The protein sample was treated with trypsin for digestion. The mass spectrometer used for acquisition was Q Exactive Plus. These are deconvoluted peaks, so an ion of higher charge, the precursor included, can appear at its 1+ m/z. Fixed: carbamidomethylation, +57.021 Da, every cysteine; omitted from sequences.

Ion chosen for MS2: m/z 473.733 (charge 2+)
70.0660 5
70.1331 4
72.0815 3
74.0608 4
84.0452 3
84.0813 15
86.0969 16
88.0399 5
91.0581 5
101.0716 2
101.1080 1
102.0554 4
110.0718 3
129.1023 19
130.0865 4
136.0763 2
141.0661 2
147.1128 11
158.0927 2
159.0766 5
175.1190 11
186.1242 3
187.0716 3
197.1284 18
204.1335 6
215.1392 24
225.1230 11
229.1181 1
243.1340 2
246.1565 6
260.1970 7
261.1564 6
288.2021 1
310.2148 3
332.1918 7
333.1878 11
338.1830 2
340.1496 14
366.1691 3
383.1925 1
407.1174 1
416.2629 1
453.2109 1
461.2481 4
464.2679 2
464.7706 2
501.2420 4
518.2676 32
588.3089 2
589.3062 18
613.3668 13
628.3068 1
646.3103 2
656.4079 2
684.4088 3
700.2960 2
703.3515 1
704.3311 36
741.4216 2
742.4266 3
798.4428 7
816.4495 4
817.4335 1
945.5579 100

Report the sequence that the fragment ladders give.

The neutral mass calculated from the precursor m/z 473.733 and charge 2+ is 945.451 Da.

Stepping through the y ions from the C-terminus, beginning from water plus a proton (19.018):
y1 175.1190: +156.1012 = R
y2 246.1565: +71.0375 = A
y3 333.1878: +87.0313 = S
y4 461.2481: +128.0603 = Q
y5 518.2676: +57.0195 = G
y6 589.3062: +71.0386 = A
y7 704.3311: +115.0249 = D
Whole peptide (MH+) minus the last y ion: 242.13 = maybe E + L/I, or K + N; order not shown

So far the sequence reads {242.13}DAGQSAR, with masses in place of the unread parts.

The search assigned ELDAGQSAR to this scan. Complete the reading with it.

The gap of 242.13 is EL, calculated 242.127.
Whole peptide: calculated 945.452 Da, measured 945.451.

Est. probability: 99%
Explained peaks: 175.1190 [y1+]; 246.1565 [y2+]; 333.1878 [y3+]; 461.2481 [y4+]; 518.2676 [y5+]; 589.3062 [y6+]; 704.3311 [y7+]; 243.1340 [b2+]; 158.0927 [y1-NH3+]; 501.2420 [y5-NH3+]; 225.1230 [b2-H2O+]; 340.1496 [b3-H2O+]; 102.0554 [a1+]; 215.1392 [a2+]; 84.0452 [imm. E-H2O]; 86.0969 [imm. L/I]; 88.0399 [imm. D]; 101.0716 [imm. Q]